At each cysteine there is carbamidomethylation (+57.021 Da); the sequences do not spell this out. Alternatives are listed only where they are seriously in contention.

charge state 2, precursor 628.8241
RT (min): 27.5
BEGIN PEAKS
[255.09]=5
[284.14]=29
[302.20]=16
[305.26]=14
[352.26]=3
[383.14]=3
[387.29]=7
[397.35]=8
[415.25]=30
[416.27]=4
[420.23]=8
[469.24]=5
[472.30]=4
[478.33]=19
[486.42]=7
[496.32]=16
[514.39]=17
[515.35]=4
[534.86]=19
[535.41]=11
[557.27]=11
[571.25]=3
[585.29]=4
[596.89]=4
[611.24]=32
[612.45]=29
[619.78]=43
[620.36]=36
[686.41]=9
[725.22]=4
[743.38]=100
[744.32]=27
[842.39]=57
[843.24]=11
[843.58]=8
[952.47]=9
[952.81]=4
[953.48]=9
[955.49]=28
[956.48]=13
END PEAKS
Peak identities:
743.38: y7
842.39: y8
619.78: precursor-H2O++
415.25: b4
284.14: b3-H2O
955.49: y9
744.32: y7 iso1
478.33: y9++
534.86: y10++
514.39: b5
302.20: b3
496.32: b5-H2O
305.26: y3
956.48: y9 iso1
843.24: y8 iso1
557.27: y5
686.41: y6
952.47: b9
420.23: y4
397.35: b4-H2O
387.29: a4
486.42: a5
469.24: y9-H2O++
416.27: b4 iso1
515.35: b5 iso1
585.29: y11++
571.25: b6
Shortlist:
* STILVGEHDGTK	99%
Molecular formula: C53H89N15O20
Calculated mass: 1255.6408 Da
Error: -5.7 ppm
Matched intensity: 77%
Bonds covered: 9 of 11
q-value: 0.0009
Taxon: Prymnesium parvum
Observed mass: 1255.634 Da

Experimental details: Source species: Prymnesium parvum. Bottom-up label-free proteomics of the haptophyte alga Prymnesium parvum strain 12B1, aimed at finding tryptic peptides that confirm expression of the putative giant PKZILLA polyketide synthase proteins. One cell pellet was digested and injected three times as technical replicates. Experimental condition: strain: 12B1; material: lyophilized cell pellet; extract: tryptic peptides (urea/SDS lysate). Protease: trypsin. Mass spectrometer: Orbitrap Fusion. Fragmentation method: CID. Fragment tolerance: 0.5 m/z.